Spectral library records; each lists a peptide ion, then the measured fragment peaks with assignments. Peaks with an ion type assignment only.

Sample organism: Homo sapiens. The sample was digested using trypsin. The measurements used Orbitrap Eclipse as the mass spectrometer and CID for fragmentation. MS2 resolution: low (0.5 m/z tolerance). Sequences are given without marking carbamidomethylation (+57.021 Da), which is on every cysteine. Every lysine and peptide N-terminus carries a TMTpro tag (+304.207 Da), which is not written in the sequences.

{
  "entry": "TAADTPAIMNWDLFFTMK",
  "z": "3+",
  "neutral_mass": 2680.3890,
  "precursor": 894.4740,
  "mzs": [451.36, 582.37, 683.38, 739.11, 764.44, 765.60, 796.52, 830.42, 831.50, 852.89, 926.71, 932.56, 977.65, 1000.24, 1045.57, 1046.58, 1050.69, 1107.25, 1176.70, 1205.77],
  "intensities": [745, 612, 655, 661, 303, 190, 370, 516, 302, 637, 979, 233, 410, 618, 390, 188, 679, 999, 167, 179],
  "ann": ["y1", "y2", "y3", "b11++", "b5", "b5 isotope", "b12++", "y4", "y4 isotope", "b13++", "b14++", "b7", "y5", "b15++", "b8", "b8 isotope", "b16++", "b17-H2O++", "b9", "y7"]
}
Chance of being right: 99%

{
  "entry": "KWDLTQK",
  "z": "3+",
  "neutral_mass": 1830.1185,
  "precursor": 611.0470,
  "mzs": [369.25, 451.33, 462.33, 519.89, 562.41, 576.42, 579.05, 627.00, 680.46, 691.09, 793.56, 794.54, 908.59, 1038.68, 1094.68],
  "intensities": [87, 125, 75, 999, 42, 185, 227, 90, 117, 102, 374, 84, 52, 30, 48],
  "ann": ["b1++", "y1", "b2++", "b3++", "y2-NH3", "b4++", "y2", "b5++", "y3", "b6++", "y4", "y4 isotope", "y5", "b3", "y6"]
}
Chance of being right: 99%

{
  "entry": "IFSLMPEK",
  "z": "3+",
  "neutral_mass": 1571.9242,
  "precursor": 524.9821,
  "mzs": [339.36, 374.37, 383.46, 404.68, 448.91, 451.34, 561.98, 580.41, 581.40, 677.43, 678.47, 765.49, 766.50, 896.57, 897.55],
  "intensities": [999, 29, 72, 45, 297, 123, 51, 42, 19, 326, 99, 189, 73, 343, 166],
  "ann": ["y3++", "b4-H2O++", "b4++", "y4++", "b5++", "y1", "b7++", "y2", "y2 isotope", "y3", "y3 isotope", "b4", "b4 isotope", "b5", "b5 isotope"]
}
Chance of being right: 98%

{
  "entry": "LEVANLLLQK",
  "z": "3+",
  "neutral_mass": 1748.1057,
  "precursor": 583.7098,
  "mzs": [290.29, 346.80, 403.27, 416.32, 451.35, 452.36, 472.75, 529.47, 561.44, 562.38, 563.42, 650.14, 675.48, 692.51, 693.55, 805.54, 831.52, 832.53, 944.62, 945.60, 1057.65, 1058.62, 1170.78],
  "intensities": [25, 59, 23, 60, 310, 44, 512, 999, 92, 271, 41, 58, 23, 175, 29, 22, 66, 21, 75, 23, 53, 20, 19],
  "ann": ["y2++", "y3++", "y4++", "b5++", "y1", "y1 isotope", "b6++", "b7++", "y2-H2O", "y2-NH3", "y2-NH3 isotope", "b9++", "y3-NH3", "y3", "y3 isotope", "y4", "b5", "b5 isotope", "b6", "b6 isotope", "b7", "b7 isotope", "b8"]
}
Chance of being right: 99%